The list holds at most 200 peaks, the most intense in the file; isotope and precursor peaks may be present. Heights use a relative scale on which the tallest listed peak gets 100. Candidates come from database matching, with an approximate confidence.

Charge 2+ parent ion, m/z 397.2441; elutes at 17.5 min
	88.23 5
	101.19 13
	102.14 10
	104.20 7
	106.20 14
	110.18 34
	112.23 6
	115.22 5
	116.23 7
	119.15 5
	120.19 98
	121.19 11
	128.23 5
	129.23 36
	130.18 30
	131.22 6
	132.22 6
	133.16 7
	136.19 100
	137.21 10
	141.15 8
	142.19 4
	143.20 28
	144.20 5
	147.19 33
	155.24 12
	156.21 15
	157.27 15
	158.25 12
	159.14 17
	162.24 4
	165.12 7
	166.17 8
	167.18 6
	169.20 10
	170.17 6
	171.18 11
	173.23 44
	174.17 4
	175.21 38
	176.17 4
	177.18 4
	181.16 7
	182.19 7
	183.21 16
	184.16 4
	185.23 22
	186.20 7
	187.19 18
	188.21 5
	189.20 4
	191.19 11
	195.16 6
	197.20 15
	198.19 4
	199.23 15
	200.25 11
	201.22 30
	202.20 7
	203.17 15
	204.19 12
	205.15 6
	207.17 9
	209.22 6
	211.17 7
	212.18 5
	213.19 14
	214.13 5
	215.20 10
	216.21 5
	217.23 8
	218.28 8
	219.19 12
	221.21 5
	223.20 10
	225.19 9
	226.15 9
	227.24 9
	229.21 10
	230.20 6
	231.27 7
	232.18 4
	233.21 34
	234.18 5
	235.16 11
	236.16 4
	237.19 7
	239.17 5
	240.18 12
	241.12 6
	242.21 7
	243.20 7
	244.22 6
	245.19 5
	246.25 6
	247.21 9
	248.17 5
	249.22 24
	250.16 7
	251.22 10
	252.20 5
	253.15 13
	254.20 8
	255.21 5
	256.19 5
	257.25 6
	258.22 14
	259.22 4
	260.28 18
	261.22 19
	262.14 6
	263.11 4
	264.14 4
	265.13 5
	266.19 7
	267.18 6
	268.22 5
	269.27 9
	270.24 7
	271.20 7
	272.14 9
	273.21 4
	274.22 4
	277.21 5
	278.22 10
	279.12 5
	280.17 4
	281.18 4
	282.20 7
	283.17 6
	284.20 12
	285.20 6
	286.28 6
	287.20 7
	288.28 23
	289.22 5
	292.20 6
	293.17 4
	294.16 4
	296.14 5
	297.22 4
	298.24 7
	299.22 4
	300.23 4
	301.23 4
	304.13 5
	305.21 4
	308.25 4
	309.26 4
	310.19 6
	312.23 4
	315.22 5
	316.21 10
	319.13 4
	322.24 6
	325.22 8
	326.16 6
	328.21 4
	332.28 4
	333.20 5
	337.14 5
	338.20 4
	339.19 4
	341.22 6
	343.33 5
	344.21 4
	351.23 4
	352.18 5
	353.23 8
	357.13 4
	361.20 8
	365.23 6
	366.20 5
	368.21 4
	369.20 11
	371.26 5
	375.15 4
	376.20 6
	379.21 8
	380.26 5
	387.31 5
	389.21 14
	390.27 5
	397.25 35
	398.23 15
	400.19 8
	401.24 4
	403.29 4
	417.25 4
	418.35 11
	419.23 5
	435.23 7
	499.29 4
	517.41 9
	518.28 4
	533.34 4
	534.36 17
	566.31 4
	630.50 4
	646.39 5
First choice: YLVGTLK (fair); else LVYSALK (speculative)
Another sequence also explains some of the peaks.
Observed mass: 792.474 Da
Ion assignments, taking the likeliest candidate: 129.23 y1-H2O, 147.19 y1, 249.22 a2, 260.28 y2, 277.21 b2, 361.20 y3, 418.35 y4, 517.41 y5, 534.36 b5

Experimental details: Sampled organism(s): Apis mellifera. The sample: material: hemocytes; extract: cell-surface tryptic shaving peptides. The digesting enzyme was trypsin. Which instrument and fragmentation? Orbitrap Exploris 240 and HCD. MS2 resolution: low (0.5 m/z tolerance).